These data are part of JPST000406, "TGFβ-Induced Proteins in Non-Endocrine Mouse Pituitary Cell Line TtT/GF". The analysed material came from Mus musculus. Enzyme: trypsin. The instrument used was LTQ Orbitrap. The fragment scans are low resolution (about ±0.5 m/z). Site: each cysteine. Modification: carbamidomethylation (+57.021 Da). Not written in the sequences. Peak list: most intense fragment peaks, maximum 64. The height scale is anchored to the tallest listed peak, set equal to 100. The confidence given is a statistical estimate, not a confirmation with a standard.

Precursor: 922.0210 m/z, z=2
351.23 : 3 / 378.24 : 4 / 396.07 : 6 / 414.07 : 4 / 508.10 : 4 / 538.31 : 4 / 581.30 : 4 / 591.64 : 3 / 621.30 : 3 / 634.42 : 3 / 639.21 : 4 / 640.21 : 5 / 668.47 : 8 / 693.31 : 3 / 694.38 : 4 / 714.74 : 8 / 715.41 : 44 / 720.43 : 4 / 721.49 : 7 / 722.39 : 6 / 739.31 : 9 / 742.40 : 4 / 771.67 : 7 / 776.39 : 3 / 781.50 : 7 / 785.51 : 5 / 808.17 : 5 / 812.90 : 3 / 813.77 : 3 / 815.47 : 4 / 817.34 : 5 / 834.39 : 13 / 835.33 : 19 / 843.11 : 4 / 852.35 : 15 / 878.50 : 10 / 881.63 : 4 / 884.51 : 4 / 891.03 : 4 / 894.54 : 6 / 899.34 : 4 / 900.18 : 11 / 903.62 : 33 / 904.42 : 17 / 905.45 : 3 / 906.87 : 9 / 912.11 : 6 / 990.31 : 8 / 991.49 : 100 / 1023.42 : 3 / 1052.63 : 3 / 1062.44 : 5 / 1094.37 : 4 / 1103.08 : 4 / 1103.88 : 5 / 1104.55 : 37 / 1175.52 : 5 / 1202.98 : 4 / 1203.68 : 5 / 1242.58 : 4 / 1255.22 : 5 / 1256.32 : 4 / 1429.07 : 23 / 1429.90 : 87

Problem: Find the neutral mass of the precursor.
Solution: Applying (m/z − 1.00728) × 2 yields 1842.027 Da.

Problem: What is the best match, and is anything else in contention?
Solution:
1. VNSLPEVLPILNSNEAK[Label:13C(6)] (confidence 0.99)

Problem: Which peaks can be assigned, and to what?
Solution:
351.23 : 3 none / 378.24 : 4 none / 396.07 : 6 b4-H2O / 414.07 : 4 b4 / 508.10 : 4 none / 538.31 : 4 none / 581.30 : 4 none / 591.64 : 3 none / 621.30 : 3 none / 634.42 : 3 none / 639.21 : 4 none / 640.21 : 5 b6 / 668.47 : 8 y6 / 693.31 : 3 none / 694.38 : 4 none / 714.74 : 8 none / 715.41 : 44 y13²⁺ / 720.43 : 4 none / 721.49 : 7 none / 722.39 : 6 none / 739.31 : 9 b7 / 742.40 : 4 none / 771.67 : 7 none / 776.39 : 3 none / 781.50 : 7 y7 / 785.51 : 5 none / 808.17 : 5 none / 812.90 : 3 none / 813.77 : 3 none / 815.47 : 4 y15²⁺ / 817.34 : 5 none / 834.39 : 13 b8-H2O / 835.33 : 19 b8-NH3 / 843.11 : 4 none / 852.35 : 15 b8 / 878.50 : 10 none / 881.63 : 4 none / 884.51 : 4 none / 891.03 : 4 none / 894.54 : 6 y8 / 899.34 : 4 none / 900.18 : 11 none / 903.62 : 33 none / 904.42 : 17 none / 905.45 : 3 none / 906.87 : 9 none / 912.11 : 6 none / 990.31 : 8 none / 991.49 : 100 y9 / 1023.42 : 3 none / 1052.63 : 3 none / 1062.44 : 5 b10 / 1094.37 : 4 none / 1103.08 : 4 none / 1103.88 : 5 none / 1104.55 : 37 y10 / 1175.52 : 5 b11 / 1202.98 : 4 none / 1203.68 : 5 y11 / 1242.58 : 4 none / 1255.22 : 5 none / 1256.32 : 4 none / 1429.07 : 23 none / 1429.90 : 87 y13